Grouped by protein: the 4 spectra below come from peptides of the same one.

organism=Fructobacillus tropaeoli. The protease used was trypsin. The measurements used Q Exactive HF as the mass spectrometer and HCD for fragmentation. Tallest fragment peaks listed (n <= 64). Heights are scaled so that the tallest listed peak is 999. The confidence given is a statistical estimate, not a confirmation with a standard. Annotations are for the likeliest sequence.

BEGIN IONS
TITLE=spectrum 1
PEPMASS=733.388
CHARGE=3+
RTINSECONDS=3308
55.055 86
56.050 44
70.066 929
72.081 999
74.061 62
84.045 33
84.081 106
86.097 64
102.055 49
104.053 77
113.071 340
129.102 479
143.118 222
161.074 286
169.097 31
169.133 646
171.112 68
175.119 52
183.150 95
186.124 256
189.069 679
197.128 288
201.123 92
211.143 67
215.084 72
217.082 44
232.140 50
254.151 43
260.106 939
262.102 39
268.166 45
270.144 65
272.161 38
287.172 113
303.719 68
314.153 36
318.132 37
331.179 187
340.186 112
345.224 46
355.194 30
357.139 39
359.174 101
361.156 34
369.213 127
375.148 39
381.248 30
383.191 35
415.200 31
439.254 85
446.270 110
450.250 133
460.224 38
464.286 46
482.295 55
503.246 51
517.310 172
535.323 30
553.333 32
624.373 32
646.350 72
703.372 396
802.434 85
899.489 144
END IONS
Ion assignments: 70.066 (Imm-P); 72.081 (Imm-V); 74.061 (Imm-T); 84.045 (Imm-E-H2O); 84.081 (Imm-K-NH3); 86.097 (Imm-L/I); 102.055 (Imm-E); 104.053 (Imm-M); 143.118 (AV-CO internal); 161.074 (a2); 169.133 (VP-CO internal); 171.112 (AV internal); 175.119 (y1); 183.150 (PI-CO internal); 186.124 (GK internal); 189.069 (b2); 197.128 (VP internal); 201.123 (VT internal); 211.143 (PI internal); 217.082 (TD internal); 232.140 (y2); 254.151 (PVG internal); 260.106 (b3); 272.161 (AVT internal); 287.172 (TGK internal); 318.132 (TDT internal); 331.179 (a4); 340.186 (PIE internal); 345.224 (y3); 359.174 (b4); 375.148 (TDTG internal); 383.191 (PVGE internal); 439.254 (PIEV internal); 446.270 (y4); 450.250 (y9^2); 460.224 (b5); 517.310 (y5); 646.350 (y6); 703.372 (y7); 802.434 (y8); 899.489 (y9)
Proposed sequence: GMAVTDTGKPIEVPVGEATLGR, 0.99

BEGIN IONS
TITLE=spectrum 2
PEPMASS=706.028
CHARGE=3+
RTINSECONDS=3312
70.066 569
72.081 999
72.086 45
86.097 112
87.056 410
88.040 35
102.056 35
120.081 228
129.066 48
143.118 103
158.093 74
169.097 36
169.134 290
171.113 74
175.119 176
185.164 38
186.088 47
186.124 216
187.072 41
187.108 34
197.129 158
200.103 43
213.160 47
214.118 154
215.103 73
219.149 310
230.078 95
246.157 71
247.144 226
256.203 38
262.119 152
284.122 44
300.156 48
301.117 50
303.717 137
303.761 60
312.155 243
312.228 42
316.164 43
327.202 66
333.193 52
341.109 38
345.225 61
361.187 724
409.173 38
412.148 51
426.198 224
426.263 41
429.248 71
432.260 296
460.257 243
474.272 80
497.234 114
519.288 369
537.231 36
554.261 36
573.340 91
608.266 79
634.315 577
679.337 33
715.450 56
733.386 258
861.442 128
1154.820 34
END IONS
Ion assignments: 70.066 (Imm-P); 72.081 (Imm-V); 86.097 (Imm-L/I); 87.056 (Imm-N); 88.040 (Imm-D); 102.056 (Imm-E); 120.081 (Imm-F); 129.066 (AG internal); 143.118 (LG-CO internal); 158.093 (y1-NH3); 169.097 (SV-H2O internal); 169.134 (PV-CO internal); 171.113 (LG internal); 175.119 (y1); 185.164 (VL-CO internal); 186.088 (NA internal); 186.124 (NV-CO internal); 187.072 (GE internal); 187.108 (SV internal); 197.129 (PV internal); 200.103 (AGA internal); 213.160 (VL internal); 214.118 (NV internal); 215.103 (VD internal); 219.149 (a2); 230.078 (DN internal); 246.157 (y2); 247.144 (b2); 262.119 (FN internal); 284.122 (GEP internal); 300.156 (LGE internal); 301.117 (DNA internal); 312.155 (PVD internal); 327.202 (NVL internal); 333.193 (a3); 345.225 (y3); 361.187 (b3); 426.198 (PVDN internal); 432.260 (y4); 460.257 (b4); 474.272 (FNVL internal); 497.234 (PVDNA internal); 519.288 (y5); 554.261 (PVDNAG internal); 573.340 (b5); 634.315 (y6); 679.337 (y14^2); 733.386 (y7); 861.442 (y9)
Proposed sequence: VFNVLGEPVDNAGAVDSSVAR, 0.99

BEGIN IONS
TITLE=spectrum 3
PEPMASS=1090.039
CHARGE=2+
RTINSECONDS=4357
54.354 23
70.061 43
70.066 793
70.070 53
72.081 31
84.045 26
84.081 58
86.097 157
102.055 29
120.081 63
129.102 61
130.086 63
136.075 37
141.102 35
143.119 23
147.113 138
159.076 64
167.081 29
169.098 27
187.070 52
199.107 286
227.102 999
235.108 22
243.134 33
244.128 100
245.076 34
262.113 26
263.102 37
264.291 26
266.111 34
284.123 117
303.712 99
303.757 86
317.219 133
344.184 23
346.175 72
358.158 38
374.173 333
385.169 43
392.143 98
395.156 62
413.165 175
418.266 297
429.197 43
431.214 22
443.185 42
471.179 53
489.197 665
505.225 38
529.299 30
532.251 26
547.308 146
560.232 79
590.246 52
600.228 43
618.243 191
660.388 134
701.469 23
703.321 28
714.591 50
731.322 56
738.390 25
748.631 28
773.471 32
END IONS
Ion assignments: 70.066 (Imm-P); 84.045 (Imm-E-H2O); 84.081 (Imm-K-NH3); 86.097 (Imm-L/I); 102.055 (Imm-E); 120.081 (Imm-F); 129.102 (y1-H2O); 130.086 (y1-NH3); 147.113 (y1); 159.076 (a2); 187.070 (b2); 266.111 (b3-H2O); 284.123 (b3); 317.219 (y3); 358.158 (DEL internal); 385.169 (a4); 392.143 (EFD internal); 395.156 (b4-H2O); 413.165 (b4); 418.266 (y4); 429.197 (DELA internal); 431.214 (STEI internal); 489.197 (PEFD internal); 505.225 (FDEL internal); 529.299 (y5-H2O); 547.308 (y5); 560.232 (b5); 618.243 (PEFDE internal); 660.388 (y6); 731.322 (PEFDEL internal); 773.471 (y7)
Proposed sequence: DAPEFDELATSTEILETGIK, 0.99

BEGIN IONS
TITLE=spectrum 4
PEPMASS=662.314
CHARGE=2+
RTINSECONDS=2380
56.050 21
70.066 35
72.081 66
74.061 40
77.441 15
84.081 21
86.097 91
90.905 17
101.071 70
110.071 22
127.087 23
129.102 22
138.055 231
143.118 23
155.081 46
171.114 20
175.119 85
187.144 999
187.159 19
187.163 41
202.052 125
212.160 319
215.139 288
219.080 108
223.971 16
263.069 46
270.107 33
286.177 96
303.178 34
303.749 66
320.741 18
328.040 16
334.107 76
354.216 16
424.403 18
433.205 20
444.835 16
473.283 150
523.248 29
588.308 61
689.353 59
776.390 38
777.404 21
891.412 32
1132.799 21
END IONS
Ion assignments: 74.061 (a1); 86.097 (Imm-L/I); 101.071 (Imm-Q); 143.118 (GL-CO internal); 171.114 (GL internal); 175.119 (y1); 187.144 (a2); 215.139 (b2); 219.080 (AM(+15.99) internal); 263.069 (M(+15.99)D internal); 286.177 (b3); 303.178 (y2); 334.107 (AM(+15.99)D internal); 433.205 (b4); 473.283 (y4); 588.308 (y5); 689.353 (y6); 776.390 (y7); 891.412 (y8)
Proposed sequence: TIAM(+15.99)DSTDGLQR, 0.99

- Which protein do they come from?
  ATP synthase subunit beta (atpD, A0A3F3H0Q5).

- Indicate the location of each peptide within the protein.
  TIAMDSTDGLQR (56-67), GMAVTDTGKPIEVPVGEATLGR (68-89), VFNVLGEPVDNAGAVDSSVAR (90-110), DAPEFDELATSTEILETGIK (116-135).

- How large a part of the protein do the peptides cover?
  Of the 466 residues in the protein, the peptides cover 75, or 16%.